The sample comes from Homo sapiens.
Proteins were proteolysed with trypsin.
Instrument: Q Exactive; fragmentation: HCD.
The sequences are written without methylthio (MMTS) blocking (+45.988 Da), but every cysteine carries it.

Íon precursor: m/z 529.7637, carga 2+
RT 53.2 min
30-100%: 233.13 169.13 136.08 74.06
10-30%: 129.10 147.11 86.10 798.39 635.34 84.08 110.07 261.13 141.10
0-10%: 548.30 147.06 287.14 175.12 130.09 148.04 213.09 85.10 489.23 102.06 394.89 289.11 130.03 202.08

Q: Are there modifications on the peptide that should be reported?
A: Yes. Mods: oxidation on M1.

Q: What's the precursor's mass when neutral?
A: Computed: 1057.513 Da. Method: (m/z − 1.00728) × 2.

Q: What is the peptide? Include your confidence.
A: M(+15.99)IYSSSNLK
Probability: 99%

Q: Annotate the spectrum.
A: imm(K-NH3) at 84.08, imm(L/I) at 86.10, y1-H2O at 129.10, y1-NH3 at 130.09, imm(Y) at 136.08, y1 at 147.11, SN internal at 202.08, a2 at 233.13, b2 at 261.13, SSN internal at 289.11, y5 at 548.30, y6 at 635.34, y7 at 798.39

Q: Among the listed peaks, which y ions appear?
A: y1, y5, y6 and y7.

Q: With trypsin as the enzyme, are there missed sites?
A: Count: 0.

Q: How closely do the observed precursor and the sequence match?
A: m/z calculated: 529.7630. Resulting error: +1.4 ppm.